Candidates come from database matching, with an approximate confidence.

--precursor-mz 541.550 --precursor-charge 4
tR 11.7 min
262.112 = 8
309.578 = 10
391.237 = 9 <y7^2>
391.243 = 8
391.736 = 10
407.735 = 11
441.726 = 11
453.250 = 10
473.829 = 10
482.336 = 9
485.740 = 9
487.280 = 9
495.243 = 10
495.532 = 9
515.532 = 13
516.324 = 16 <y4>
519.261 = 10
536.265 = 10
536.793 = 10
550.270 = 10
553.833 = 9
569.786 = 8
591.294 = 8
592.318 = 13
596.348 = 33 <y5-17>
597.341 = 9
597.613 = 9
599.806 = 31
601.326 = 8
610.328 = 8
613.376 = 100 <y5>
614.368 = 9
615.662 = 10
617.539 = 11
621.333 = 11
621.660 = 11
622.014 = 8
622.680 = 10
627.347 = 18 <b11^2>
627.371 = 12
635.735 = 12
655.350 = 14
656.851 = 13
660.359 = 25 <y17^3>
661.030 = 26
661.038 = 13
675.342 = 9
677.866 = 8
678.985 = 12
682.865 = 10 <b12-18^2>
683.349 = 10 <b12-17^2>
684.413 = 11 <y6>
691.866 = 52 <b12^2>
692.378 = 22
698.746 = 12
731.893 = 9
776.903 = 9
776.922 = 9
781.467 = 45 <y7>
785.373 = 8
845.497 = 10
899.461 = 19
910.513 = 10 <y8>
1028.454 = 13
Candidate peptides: {"AIVAEKRDLQEEPAPVRKN": 0.90}
PTMs: none | Chemical formula: C93H159N29O30 | Calculated monoisotopic mass: 2162.1808 Da | Intensity explained: 37% | Bonds covered: 6 of 18 | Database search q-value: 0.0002 | Residues whose order the peaks leave open: A1-I2, V3-E11, V16-N19

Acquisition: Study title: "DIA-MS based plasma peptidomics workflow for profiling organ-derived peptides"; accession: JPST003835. Species sampled: Mus musculus. Sample details: material: liver; extract: endogenous peptide extract. Protease treatment was omitted before the peptides were measured. The instrument was timsTOF HT.